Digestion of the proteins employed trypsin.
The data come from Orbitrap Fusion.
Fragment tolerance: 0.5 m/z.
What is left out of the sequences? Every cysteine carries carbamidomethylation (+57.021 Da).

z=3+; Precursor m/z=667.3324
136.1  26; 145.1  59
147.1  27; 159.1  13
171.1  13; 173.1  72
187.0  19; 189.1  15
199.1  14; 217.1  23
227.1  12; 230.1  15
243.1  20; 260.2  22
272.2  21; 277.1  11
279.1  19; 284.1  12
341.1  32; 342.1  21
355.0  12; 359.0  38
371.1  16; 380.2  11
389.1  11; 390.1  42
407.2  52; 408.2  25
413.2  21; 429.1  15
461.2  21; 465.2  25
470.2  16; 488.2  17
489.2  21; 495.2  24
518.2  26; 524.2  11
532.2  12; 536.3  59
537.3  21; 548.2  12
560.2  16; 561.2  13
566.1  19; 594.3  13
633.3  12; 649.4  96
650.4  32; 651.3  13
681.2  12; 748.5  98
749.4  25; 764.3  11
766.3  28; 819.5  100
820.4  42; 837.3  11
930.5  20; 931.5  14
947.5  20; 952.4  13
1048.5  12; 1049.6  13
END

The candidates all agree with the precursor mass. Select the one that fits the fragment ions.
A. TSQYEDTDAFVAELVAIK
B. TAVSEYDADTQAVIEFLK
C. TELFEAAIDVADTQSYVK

Answer: B
How many b and y ions match? 5 for A, 17 for B and 1 for C.

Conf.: 99%
Peak identities: 136.1 -> immonium Y; 145.1 -> a2; 147.1 -> y1; 173.1 -> b2; 260.2 -> y2; 272.2 -> b3; 341.1 -> b4-18; 407.2 -> y3; 470.2 -> b5-18; 488.2 -> b5; 518.2 -> b10-18(2+) or y4-18; 536.3 -> y4; 537.3 -> y4 isotope; 633.3 -> b6-18; 649.4 -> y5; 650.4 -> y5 isotope; 748.5 -> y6; 749.4 -> y6 isotope; 766.3 -> b7; 819.5 -> y7; 820.4 -> y7 isotope; 837.3 -> b8; 930.5 -> y8-17; 931.5 -> y8-17 isotope; 947.5 -> y8; 952.4 -> b9; 1048.5 -> y9